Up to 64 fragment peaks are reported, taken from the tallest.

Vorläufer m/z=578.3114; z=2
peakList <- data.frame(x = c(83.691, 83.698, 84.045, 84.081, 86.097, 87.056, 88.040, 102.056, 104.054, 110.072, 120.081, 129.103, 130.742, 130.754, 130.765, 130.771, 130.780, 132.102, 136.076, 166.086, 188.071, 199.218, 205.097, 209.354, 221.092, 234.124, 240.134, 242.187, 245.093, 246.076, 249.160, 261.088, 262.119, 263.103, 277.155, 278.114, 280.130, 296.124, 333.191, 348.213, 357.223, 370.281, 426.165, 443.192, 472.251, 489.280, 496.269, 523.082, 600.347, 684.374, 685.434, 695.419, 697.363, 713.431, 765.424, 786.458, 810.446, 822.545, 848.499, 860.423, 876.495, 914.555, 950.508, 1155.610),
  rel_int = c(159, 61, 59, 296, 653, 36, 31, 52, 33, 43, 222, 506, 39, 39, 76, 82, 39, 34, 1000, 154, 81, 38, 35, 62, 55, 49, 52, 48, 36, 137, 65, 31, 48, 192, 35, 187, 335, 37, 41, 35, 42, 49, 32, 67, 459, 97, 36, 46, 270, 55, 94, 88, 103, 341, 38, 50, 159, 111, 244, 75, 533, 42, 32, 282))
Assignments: 84.081 is immonium K-17 | 86.097 is immonium L/I | 87.056 is immonium N | 88.040 is immonium D | 120.081 is immonium F | 136.076 is immonium Y | 166.086 is y1 | 242.187 is int(KL) | 249.160 is int(LY-28) | 262.119 is y2-18 | 263.103 is y2-17 | 277.155 is int(LY) | 278.114 is int(YN) | 280.130 is y2 | 348.213 is b6-18^2+ | 357.223 is b3 | 426.165 is y3-17 | 443.192 is y3 | 472.251 is b4 | 600.347 is b5 | 684.374 is y5 | 685.434 is a6 | 695.419 is b6-18 | 713.431 is b6 | 848.499 is a7 | 876.495 is b7 | 1155.610 is precursor
Leading candidate: RSLDKLYNF (prob. 0.99)
Chemical formula: C53H82N14O15
Explained intensity: 68%
Backbone bonds with an ion: 6 of 8
Neutral mass: 1154.608 Da
Order taken from the database: R1-L3

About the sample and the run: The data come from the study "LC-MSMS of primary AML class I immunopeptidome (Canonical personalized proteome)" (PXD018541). Biological source: Homo sapiens. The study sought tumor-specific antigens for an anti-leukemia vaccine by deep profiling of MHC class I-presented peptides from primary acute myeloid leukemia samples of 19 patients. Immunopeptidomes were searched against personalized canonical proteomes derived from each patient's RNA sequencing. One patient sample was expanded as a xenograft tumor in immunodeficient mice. Sample details: material: leukemic blasts; clinical group: acute myeloid leukemia; extract: MHC class I peptides. Protease digestion: not performed. Analysis was carried out on Q Exactive HF.